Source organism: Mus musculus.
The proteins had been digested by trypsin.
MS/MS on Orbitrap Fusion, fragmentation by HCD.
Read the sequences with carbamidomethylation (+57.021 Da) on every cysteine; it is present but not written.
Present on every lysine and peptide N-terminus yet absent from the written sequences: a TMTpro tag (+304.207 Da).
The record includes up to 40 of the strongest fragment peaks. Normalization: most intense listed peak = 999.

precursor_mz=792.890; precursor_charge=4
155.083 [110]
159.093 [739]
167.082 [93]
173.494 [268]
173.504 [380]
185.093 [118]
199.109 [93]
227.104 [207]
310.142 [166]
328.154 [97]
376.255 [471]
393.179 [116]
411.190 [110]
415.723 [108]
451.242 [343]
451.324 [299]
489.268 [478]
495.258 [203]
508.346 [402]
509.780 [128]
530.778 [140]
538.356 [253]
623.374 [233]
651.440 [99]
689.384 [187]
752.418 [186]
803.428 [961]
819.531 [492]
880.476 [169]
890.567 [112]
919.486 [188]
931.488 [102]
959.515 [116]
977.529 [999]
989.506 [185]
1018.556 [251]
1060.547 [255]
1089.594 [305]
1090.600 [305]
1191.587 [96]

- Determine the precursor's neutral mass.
  Evaluating 4 × (m/z − 1.00728) gives 3167.531 Da.

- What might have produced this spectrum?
  APSENWAMEGGTDPETTLPGAEDGK
Probability correct: 99%

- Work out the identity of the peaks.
    451.324 y1
  508.346 y2
  623.374 y3
  752.418 y4
  880.476 y6
  977.529 y7
  489.268 y7++
  376.255 b1
  689.384 b4
  803.428 b5
  989.506 b6
  1060.547 b7
  1191.587 b8
  959.515 y7-H2O
  155.083 int. PG
  167.082 int. PS-H2O
  185.093 int. PS
  199.109 int. PE-CO
  227.104 int. PE
  310.142 int. PET-H2O
  328.154 int. PET
  159.093 immonium W